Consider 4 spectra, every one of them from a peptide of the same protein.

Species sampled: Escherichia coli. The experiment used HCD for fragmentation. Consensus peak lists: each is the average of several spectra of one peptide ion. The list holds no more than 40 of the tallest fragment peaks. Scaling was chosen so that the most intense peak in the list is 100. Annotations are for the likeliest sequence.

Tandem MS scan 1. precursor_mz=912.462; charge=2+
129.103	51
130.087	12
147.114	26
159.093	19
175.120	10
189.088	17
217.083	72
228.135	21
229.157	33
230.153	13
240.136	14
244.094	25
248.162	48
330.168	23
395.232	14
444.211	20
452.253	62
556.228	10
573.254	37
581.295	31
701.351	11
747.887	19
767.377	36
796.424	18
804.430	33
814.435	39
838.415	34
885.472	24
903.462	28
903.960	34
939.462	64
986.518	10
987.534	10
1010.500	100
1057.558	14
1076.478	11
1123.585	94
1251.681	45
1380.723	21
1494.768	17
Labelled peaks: 147.114 is y1 +K | 248.162 is y2 +T | 395.232 is y3 +F | 452.253 is y4 +G | 581.295 is y5 +E | 767.377 is y6 +W | 838.415 is y7 +A | 939.462 is y8 +T | 1010.500 is y9 +A | 1123.585 is y10 +L | 1251.681 is y11 +K | 1380.723 is y12 +E | 1494.768 is y13 +N | 747.887 is y13²⁺ | 804.430 is y14²⁺ +L | 217.083 is b2 +SE | 330.168 is b3 +L | 444.211 is b4 +N | 573.254 is b5 +E | 701.351 is b6 +K | 814.435 is b7 +L | 885.472 is b8 +A | 986.518 is b9 +T | 1057.558 is b10 +A | 129.103 is y1-H2O | 130.087 is y1-NH3 | 230.153 is y2-H2O | 556.228 is b5-NH3 | 796.424 is b7-H2O | 189.088 is a2 | 903.462 is prec-H2O²⁺ | 903.960 is prec-NH3²⁺ | 228.135 is internal LN | 244.094 is internal NE | 159.093 is immonium W | 987.534 is b9 13C
Peptide call: SELNEKLATAWEGFTK
Assignment confidence: secure, 99%
Other contenders: nothing close

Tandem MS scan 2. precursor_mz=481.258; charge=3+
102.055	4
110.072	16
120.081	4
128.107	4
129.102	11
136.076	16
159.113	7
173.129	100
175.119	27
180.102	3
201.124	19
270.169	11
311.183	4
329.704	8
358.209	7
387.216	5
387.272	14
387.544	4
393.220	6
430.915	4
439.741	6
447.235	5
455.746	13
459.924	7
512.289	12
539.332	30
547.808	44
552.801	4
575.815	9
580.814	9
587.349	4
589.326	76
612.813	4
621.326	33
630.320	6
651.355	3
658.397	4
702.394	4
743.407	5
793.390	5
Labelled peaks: 175.119 is y1 +R | 387.272 is y3 +VI | 658.397 is y5 +RD | 329.704 is y5²⁺ | 387.216 is y6²⁺ +D | 455.746 is y7²⁺ +H | 512.289 is y8²⁺ +L | 547.808 is y9²⁺ +A | 621.326 is y10²⁺ +M[Oxidation] | 201.124 is b2 +SL | 447.235 is y7-NH3²⁺ | 589.326 is y10-CH4SO²⁺ | 612.813 is y10-NH3²⁺ | 173.129 is a2 | 459.924 is prec-CH4SO³⁺ | 110.072 is immonium H
Peptide call: SLM[Oxidation]ALHDRDVIR
Assignment confidence: secure, 99%
Other contenders: nothing close

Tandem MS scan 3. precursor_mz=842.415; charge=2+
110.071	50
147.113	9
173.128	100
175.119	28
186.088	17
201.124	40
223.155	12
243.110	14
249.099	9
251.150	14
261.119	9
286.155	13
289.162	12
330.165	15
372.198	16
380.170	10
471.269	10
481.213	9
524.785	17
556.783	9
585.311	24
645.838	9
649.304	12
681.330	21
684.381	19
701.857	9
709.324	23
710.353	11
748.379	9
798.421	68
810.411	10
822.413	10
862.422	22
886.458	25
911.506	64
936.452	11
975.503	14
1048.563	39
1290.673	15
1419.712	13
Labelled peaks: 175.119 is y1 +R | 289.162 is y2 +N | 649.304 is y5 +NVM[Oxidation] | 748.379 is y6 +V | 862.422 is y7 +N | 975.503 is y8 +L | 556.783 is y9²⁺ +H | 201.124 is b2 +SI | 330.165 is b3 +E | 709.324 is b7 | 822.413 is b8 +L | 936.452 is b9 +N | 372.198 is y3-CH4SO | 471.269 is y4-CH4SO | 585.311 is y5-CH4SO | 684.381 is y6-CH4SO | 798.421 is y7-CH4SO | 911.506 is y8-CH4SO | 1048.563 is y9-CH4SO | 524.785 is y9-CH4SO²⁺ | 1290.673 is y12-CH4SO | 1419.712 is y13-CH4SO | 173.128 is a2 | 681.330 is a7 | 810.411 is prec-CH4SO²⁺ | 186.088 is internal GQ | 223.155 is internal HL-CO | 243.110 is internal GGQ | 251.150 is internal HL | 380.170 is internal GGQH | 110.071 is immonium H
Peptide call: SIEGGQHLNVNVM[Oxidation]NR
Assignment confidence: secure, 99%
Other contenders: nothing close

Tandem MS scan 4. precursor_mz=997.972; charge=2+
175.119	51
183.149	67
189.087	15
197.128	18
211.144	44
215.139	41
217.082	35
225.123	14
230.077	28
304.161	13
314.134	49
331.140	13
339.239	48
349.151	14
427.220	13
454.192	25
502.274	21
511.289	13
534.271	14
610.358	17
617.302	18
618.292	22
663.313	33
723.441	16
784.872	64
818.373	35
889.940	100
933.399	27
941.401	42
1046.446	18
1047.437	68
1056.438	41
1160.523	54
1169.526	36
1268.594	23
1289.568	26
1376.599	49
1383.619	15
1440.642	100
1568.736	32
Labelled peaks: 175.119 is y1 +R | 304.161 is y2 +E | 534.271 is y4 +VM | 663.313 is y5 +E | 941.401 is y7 +YD | 1056.438 is y8 +N[Deamidated] | 1169.526 is y9 +L | 1268.594 is y10 +V | 1383.619 is y11 +D | 1440.642 is y12 +G | 1568.736 is y13 +K | 784.872 is y13²⁺ | 889.940 is y15²⁺ +PI | 217.082 is b2 +SE | 314.134 is b3 +P | 427.220 is b4 +I | 189.087 is a2 | 183.149 is internal PI-CO | 211.144 is internal PI | 339.239 is internal PIK | 511.289 is internal PIKGD | 610.358 is internal PIKGDV
Peptide call: SEPIKGDVLN[Deamidated]YDEVMER
Assignment confidence: secure, 99%
Other contenders: nothing close

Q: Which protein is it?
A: Formate acetyltransferase 1 (pflB, P09373).

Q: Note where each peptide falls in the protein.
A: SELNEKLATAWEGFTK (2-17), SEPIKGDVLNYDEVMER (463-479), SLMALHDRDVIR (510-521), SIEGGQHLNVNVMNR (699-713).

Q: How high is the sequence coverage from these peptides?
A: Out of 760 residues, 60; that is 8%.